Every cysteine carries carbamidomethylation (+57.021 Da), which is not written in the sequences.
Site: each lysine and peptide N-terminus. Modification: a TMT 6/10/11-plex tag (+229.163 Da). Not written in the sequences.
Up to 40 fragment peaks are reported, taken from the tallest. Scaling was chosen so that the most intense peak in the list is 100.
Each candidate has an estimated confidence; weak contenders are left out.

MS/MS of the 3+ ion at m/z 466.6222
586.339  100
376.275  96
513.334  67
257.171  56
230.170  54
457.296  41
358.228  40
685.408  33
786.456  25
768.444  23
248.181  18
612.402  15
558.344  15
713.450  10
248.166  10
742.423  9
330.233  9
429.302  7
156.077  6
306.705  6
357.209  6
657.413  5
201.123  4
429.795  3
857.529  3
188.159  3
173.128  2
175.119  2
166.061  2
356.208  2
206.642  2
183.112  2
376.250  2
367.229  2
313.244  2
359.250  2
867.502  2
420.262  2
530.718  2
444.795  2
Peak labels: 586.339 [b3] | 376.275 [y1] | 513.334 [y2] | 257.171 [y2^2+] | 230.170 [tag ion] | 457.296 [b2] | 358.228 [b1] | 685.408 [b4] | 786.456 [b5] | 768.444 [b5-18] | 612.402 [y3] | 558.344 [a3] | 713.450 [y4] | 330.233 [a1] | 429.302 [a2] | 306.705 [y3^2+] | 657.413 [a4] | 201.123 [internal-VT] | 173.128 [internal-VT-28] | 183.112 [internal-VT-18] | 359.250 [y1-17]
Interpretation: QVEVTVHK - near certain, 99%
Chemical formula: C57[13C]8H110N14[15N]2O17
Monoisotopic mass: 1396.8444 Da
Error: +0.3 ppm
Backbone bonds with an ion: 7 of 7
Protein: Plectin (PLEC, Q15149)
Residues: 954-961
Taxon: Homo sapiens
Stretches of unproven order: none

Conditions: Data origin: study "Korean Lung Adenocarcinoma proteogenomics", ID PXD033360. Source species: Homo sapiens. Sample conditions: material: lung tissue; clinical group: never-smoker lung adenocarcinoma without EGFR or ALK alteration; extract: tryptic peptides, high-pH reversed-phase fraction, global proteome; fraction: 20. Digestion was done with trypsin. The mass spectrometer used was Q Exactive, with HCD as the fragmentation method.